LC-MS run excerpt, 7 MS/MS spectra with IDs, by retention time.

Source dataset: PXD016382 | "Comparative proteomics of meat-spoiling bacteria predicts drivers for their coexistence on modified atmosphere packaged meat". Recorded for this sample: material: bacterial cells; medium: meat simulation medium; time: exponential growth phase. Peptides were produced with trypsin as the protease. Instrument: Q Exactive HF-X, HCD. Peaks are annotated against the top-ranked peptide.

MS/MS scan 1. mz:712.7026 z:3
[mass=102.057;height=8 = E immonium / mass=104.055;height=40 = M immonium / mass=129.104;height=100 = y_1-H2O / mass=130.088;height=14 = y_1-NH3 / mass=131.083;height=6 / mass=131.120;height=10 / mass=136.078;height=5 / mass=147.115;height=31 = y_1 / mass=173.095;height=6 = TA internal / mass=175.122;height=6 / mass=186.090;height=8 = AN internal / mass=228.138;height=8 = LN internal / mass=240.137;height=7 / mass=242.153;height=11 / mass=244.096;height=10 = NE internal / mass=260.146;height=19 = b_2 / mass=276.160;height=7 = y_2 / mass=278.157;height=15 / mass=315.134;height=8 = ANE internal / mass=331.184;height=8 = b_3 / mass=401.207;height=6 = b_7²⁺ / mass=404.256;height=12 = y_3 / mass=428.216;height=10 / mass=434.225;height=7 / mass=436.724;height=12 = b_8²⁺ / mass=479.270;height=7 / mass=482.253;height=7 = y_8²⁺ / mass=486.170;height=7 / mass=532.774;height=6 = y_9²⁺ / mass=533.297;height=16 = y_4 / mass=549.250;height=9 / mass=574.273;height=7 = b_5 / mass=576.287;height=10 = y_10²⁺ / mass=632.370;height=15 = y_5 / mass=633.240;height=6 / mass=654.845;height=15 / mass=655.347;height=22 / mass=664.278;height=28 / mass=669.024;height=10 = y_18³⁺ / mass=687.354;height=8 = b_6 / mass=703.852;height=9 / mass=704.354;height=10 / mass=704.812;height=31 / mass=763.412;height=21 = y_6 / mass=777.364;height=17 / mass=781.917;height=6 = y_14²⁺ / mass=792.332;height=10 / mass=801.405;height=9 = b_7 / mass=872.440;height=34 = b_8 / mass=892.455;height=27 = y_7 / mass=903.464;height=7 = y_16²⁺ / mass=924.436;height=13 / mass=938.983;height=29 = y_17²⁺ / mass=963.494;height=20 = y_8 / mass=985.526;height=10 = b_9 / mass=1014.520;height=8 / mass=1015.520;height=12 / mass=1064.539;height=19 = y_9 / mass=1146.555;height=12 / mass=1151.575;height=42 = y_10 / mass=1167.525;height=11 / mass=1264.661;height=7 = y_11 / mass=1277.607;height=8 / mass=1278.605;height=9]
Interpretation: MKANELNALSTAEMVEKEK
Posterior probability: 0.99
Mass error: +12.0 ppm
Matched intensity: 66%
Protein's organism: Carnobacterium maltaromaticum
Residues whose order the peaks leave open: N4-E5

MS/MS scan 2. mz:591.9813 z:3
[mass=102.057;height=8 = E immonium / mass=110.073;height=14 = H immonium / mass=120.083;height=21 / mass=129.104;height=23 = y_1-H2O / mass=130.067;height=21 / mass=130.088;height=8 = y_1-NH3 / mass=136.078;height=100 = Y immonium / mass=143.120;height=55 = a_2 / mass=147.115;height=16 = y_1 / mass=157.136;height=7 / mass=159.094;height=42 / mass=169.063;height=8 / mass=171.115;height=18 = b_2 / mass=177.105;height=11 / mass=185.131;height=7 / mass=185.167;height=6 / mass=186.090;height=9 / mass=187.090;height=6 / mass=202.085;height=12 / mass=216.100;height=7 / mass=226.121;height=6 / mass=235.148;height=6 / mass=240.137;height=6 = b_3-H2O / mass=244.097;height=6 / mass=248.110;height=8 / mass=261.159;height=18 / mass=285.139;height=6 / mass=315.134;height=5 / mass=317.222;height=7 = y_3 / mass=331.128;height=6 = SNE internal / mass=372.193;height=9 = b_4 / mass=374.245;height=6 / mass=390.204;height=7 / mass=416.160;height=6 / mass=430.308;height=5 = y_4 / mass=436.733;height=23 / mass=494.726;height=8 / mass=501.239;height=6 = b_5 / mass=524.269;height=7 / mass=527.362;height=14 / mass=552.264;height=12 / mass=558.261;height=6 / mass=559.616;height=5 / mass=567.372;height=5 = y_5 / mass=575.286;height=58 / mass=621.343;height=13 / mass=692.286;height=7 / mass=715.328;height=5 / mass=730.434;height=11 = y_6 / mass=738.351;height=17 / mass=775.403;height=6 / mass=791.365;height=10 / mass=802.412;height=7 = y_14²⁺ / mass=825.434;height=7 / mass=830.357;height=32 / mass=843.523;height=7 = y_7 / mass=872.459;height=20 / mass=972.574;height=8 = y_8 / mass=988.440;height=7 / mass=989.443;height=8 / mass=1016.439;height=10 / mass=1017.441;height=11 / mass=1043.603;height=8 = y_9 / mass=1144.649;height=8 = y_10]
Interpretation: AVSNEETAEIYHLGIK
Posterior probability: 0.99
Mass error: +15.5 ppm
Matched intensity: 39%
Protein's organism: Carnobacterium maltaromaticum
Residues whose order the peaks leave open: A1-V2, S3-N4, G14-I15

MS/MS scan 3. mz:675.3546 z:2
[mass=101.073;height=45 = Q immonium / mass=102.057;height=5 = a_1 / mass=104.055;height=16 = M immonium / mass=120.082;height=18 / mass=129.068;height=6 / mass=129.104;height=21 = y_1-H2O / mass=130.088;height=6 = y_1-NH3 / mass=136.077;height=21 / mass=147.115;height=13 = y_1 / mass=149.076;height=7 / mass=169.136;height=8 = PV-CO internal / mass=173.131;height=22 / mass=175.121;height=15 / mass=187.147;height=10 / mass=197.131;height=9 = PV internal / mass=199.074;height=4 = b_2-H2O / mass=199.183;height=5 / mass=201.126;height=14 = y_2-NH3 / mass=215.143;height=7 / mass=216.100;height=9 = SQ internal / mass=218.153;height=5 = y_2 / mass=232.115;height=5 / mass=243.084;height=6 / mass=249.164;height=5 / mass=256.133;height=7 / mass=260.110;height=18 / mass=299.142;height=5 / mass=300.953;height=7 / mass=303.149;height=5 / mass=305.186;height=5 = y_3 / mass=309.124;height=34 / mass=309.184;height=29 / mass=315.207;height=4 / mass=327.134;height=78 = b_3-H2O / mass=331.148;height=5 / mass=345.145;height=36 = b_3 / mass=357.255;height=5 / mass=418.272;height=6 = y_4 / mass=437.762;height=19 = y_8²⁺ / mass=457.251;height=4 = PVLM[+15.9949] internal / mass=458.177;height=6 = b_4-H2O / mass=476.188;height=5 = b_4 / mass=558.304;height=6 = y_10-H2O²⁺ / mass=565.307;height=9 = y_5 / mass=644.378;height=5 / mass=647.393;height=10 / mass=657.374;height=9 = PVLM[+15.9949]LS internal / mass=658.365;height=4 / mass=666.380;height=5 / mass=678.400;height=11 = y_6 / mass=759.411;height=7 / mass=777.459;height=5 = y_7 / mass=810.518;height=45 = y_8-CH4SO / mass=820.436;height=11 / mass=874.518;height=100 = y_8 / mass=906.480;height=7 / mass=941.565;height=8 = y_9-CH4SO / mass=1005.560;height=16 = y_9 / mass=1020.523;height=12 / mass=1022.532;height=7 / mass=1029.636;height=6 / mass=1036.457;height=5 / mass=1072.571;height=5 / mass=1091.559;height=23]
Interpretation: ESQMPVLM[+15.9949]LSAK
Posterior probability: 0.99
Mass error: +16.0 ppm
Matched intensity: 59%
Protein's organism: Carnobacterium maltaromaticum
Residues whose order the peaks leave open: E1-Q3
Likely interfering peptide: MQANFDEIINR (2+), giving y_1 175.121; b_2 260.110; b_3 331.148; y_5 644.378; y_6 759.411; y_7 906.480; y_8 1020.523; y_9 1091.559

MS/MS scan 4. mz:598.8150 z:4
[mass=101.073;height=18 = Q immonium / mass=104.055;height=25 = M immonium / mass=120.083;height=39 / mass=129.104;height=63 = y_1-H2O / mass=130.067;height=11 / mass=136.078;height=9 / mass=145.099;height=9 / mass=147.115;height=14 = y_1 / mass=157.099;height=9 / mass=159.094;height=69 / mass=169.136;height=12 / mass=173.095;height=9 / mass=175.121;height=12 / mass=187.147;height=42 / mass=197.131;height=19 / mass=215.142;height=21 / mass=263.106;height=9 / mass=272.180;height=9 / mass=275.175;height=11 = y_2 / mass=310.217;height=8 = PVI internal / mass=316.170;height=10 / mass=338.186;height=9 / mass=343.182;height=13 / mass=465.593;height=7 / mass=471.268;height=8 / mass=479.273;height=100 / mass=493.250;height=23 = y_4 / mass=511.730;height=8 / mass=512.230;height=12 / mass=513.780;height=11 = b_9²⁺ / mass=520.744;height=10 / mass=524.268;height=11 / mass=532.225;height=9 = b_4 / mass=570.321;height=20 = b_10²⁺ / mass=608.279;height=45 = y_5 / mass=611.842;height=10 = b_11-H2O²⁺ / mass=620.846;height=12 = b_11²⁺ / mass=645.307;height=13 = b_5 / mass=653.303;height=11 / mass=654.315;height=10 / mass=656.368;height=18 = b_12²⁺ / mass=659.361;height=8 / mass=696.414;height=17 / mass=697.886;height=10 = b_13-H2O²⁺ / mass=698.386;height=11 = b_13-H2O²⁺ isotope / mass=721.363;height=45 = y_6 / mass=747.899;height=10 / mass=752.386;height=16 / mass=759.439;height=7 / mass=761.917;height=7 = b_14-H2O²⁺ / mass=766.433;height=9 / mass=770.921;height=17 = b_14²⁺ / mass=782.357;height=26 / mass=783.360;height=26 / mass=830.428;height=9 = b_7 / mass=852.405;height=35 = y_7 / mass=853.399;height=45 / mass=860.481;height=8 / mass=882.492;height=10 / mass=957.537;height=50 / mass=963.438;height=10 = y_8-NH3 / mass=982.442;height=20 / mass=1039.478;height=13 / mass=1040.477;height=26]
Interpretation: KC[+57.0215]NELGKPVITATQMLDSMQK
Posterior probability: 0.99
Mass error: +14.6 ppm
Matched intensity: 36%
Protein's organism: Carnobacterium maltaromaticum
Residues whose order the peaks leave open: K1-E4, G6-K7, P8-V9, T13-Q14, S18-M19

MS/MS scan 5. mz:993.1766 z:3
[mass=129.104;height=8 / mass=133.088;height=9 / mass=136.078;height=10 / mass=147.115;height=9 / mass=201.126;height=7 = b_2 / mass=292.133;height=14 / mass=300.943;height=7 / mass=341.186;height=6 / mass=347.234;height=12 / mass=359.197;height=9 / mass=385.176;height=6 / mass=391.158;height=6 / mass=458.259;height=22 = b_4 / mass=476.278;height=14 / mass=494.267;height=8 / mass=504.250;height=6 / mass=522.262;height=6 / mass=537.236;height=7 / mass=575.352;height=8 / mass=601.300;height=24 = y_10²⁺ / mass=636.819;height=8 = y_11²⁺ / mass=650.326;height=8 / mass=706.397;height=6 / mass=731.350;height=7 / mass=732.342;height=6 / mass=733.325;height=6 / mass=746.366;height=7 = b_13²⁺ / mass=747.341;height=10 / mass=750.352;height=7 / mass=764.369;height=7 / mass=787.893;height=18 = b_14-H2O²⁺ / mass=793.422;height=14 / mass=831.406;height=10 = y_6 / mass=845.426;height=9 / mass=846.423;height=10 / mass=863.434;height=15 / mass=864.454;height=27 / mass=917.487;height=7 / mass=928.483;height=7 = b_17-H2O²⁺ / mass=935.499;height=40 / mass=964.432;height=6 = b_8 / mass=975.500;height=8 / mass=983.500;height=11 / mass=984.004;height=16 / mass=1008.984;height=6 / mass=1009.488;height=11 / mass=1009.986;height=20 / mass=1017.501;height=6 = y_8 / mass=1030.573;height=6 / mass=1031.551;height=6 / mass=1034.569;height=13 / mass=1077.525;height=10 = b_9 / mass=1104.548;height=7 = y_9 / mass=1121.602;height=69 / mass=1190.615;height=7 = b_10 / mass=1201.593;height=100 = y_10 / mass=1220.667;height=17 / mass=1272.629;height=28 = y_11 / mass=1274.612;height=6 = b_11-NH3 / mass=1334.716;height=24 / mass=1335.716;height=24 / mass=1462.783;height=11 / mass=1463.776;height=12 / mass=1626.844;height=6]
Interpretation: ISKEEM[+15.9949]TEILTEATLAPSSVNMQPWR
Posterior probability: 0.90
Mass error: +17.0 ppm
Matched intensity: 32%
Protein's organism: Carnobacterium maltaromaticum
Residues whose order the peaks leave open: I1-S2, K3-E4, E5-E8, T11-A13, T14-L15, S19-V20, N21-R26
Likely interfering peptide: ISGTYQNVSVAASMVESIK (2+), giving y_1 147.115; y_3 347.234; b_4 359.197; y_4 476.278; b_5 522.262; b_6 650.326; b_7 764.369; y_7 793.422; b_8 863.434; y_8 864.454; y_9 935.499; y_10 1034.569; y_11 1121.602; y_12 1220.667; y_13 1334.716; y_14 1462.783

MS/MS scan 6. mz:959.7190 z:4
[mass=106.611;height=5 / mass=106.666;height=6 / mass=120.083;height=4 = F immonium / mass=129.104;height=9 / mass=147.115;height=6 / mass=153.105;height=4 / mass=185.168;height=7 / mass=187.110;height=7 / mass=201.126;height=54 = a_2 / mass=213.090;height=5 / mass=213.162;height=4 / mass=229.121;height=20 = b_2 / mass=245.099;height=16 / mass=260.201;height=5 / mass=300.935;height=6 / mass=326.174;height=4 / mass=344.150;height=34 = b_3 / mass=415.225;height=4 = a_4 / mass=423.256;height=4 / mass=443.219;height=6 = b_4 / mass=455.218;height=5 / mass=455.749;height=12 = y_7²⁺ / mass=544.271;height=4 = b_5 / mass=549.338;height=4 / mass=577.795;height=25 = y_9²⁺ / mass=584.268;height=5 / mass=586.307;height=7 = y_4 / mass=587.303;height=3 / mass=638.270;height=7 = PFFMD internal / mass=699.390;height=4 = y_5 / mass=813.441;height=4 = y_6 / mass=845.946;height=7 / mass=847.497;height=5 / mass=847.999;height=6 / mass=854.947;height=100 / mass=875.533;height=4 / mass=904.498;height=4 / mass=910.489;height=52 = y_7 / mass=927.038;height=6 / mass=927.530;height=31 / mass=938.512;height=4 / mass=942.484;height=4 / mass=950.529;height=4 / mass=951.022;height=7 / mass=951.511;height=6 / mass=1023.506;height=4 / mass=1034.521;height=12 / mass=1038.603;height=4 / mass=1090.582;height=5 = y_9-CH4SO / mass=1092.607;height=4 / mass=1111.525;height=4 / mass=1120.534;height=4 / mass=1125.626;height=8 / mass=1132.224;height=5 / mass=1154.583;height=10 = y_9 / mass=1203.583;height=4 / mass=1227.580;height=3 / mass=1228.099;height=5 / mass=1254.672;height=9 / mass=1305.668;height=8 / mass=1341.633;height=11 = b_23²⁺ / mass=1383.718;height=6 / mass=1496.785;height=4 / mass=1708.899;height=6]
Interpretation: DIDVTTSNLVDISNKEHYPFFMDPM[+15.9949]PNLYFTR
Posterior probability: 0.90
Mass error: +14.6 ppm
Matched intensity: 41%
Protein's organism: Carnobacterium maltaromaticum
Residues whose order the peaks leave open: D1-I2, T6-D23, P24-M25, Y29-R32

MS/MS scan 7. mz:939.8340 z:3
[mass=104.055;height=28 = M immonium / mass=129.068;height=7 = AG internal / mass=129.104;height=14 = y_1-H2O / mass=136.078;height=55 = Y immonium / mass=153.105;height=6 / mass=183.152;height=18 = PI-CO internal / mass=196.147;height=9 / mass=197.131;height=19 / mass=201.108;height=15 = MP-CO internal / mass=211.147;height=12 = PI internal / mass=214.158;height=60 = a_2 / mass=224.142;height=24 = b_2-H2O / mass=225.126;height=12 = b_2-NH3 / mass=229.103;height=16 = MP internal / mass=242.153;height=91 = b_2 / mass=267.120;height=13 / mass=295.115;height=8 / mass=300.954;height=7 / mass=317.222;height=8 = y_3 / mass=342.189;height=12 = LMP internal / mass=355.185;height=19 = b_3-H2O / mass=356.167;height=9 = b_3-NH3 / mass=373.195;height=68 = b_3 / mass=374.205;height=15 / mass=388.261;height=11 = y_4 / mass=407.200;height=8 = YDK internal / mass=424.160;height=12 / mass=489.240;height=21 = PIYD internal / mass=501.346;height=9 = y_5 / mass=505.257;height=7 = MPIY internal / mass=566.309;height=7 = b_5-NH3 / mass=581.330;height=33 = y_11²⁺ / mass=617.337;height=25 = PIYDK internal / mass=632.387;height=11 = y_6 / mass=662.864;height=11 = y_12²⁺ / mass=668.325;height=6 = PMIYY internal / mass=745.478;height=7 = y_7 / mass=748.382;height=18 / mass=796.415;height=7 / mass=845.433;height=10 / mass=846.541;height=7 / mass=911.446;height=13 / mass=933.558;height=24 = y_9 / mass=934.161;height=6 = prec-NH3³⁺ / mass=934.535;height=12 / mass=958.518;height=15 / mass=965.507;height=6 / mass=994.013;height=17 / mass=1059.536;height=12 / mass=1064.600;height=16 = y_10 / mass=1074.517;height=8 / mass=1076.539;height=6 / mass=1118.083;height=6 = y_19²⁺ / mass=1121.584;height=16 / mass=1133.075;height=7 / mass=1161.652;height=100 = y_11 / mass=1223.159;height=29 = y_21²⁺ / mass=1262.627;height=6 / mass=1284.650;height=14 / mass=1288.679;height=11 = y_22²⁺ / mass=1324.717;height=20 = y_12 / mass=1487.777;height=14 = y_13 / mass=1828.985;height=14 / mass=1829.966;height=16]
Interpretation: QLMPIYDKPMIYYPMSTLMLAGIK
Posterior probability: 0.99
Mass error: +14.6 ppm
Matched intensity: 74%
Residues whose order the peaks leave open: Q1-L2, P4-I5, Y6-I11, S16-T17, G22-K24